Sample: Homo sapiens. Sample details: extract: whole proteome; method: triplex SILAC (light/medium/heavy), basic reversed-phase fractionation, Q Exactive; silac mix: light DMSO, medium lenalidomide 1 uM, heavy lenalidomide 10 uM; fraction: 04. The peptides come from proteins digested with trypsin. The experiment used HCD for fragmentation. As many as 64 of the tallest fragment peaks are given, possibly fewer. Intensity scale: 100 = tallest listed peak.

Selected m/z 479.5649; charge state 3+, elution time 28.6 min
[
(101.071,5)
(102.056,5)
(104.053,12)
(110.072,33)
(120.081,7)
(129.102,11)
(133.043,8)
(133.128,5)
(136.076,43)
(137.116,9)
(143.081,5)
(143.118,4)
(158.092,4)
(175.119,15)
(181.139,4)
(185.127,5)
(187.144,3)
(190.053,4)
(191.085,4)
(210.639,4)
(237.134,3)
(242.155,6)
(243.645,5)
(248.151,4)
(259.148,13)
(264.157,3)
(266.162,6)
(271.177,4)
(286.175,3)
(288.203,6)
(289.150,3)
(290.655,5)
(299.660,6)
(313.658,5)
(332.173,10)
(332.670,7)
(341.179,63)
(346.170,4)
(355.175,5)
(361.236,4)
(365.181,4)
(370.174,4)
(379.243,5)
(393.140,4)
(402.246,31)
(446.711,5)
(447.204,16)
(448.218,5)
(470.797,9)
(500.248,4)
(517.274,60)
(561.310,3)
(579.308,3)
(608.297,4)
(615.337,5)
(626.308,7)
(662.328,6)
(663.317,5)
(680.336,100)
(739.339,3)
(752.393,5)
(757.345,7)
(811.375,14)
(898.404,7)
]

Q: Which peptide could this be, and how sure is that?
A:
* HKIC[Carbamidomethyl]SMYDNLR (99%)

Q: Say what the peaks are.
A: 104.053 (imm M); 110.072 (imm H); 133.043 (imm C(cam)); 136.076 (imm Y); 158.092 (y1-NH3); 175.119 (y1); 248.151 (b2-H2O); 266.162 (b2); 271.177 (y2-NH3); 288.203 (y2); 313.658 (b5++); 361.236 (b3-H2O); 370.174 (b6-H2O++); 379.243 (b3); 393.140 (int YDN); 402.246 (y3); 500.248 (y4-NH3); 517.274 (y4); 608.297 (b5-H2O); 626.308 (b5); 662.328 (y5-H2O); 663.317 (y5-NH3); 680.336 (y5); 739.339 (b6-H2O); 757.345 (b6); 811.375 (y6); 898.404 (y7)

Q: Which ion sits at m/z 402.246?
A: m/z 402.246 corresponds to y3, i.e. the last 3 residues (NLR), charge 1+.

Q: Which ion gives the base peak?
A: The peak at m/z 680.336 is y5: the last 5 residues (YDNLR), charge 1+.

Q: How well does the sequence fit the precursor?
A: Against the calculated m/z of 479.5640, the error is +2.0 ppm.